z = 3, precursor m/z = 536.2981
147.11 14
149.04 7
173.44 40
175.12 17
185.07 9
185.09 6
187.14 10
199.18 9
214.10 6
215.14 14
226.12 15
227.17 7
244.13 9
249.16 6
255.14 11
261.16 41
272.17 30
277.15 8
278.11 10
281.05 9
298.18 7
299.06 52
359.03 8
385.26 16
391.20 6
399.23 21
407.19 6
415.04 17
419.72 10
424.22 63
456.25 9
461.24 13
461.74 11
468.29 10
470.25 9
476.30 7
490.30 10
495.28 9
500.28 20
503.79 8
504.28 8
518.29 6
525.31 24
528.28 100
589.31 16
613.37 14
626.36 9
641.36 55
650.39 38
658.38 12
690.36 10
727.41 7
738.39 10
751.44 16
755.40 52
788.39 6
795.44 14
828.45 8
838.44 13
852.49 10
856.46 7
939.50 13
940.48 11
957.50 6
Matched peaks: 147.11 -> y1 +K | 261.16 -> y2 +N | 424.22 -> y3 +Y | 650.39 -> y5 +II | 751.44 -> y6 +T | 852.49 -> y7 +T | 399.23 -> b3 +RLE | 528.28 -> b4 +E | 641.36 -> b5 +L | 755.40 -> b6 +N | 856.46 -> b7 +T | 957.50 -> b8 +T | 244.13 -> y2-NH3 | 407.19 -> y3-NH3 | 838.44 -> b7-H2O | 419.72 -> b7-H2O²⁺ | 939.50 -> b8-H2O | 940.48 -> b8-NH3 | 470.25 -> b8-H2O²⁺ | 500.28 -> a4 | 613.37 -> a5 | 727.41 -> a6 | 828.45 -> a7 | 187.14 -> int(TI-CO) | 199.18 -> int(II-CO) | 215.14 -> int(TI) | 227.17 -> int(II) | 249.16 -> int(IY-CO) | 277.15 -> int(IY) | 278.11 -> int(YN) | 391.20 -> int(IYN) | 504.28 -> int(IIYN)
Top hit: RLEELNTTIIYNK
Confidence in the match: 0.99
Modified residues: none; Error: -0.1 ppm; Matched intensity: 59%; Bond coverage: 9 of 12; Protein's organism: Clostridioides difficile; Precursor neutral mass: 1605.872 Da; Stretches of unproven order: R1-E3

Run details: Sample species: Clostridioides difficile 630. Conditions of this sample: strain: 630; material: cell lysate; extract: RNA-bait pull-down eluate (streptavidin beads). Proteins were cut into peptides with trypsin. Spectra were acquired by HCD fragmentation; the instrument was Orbitrap Fusion.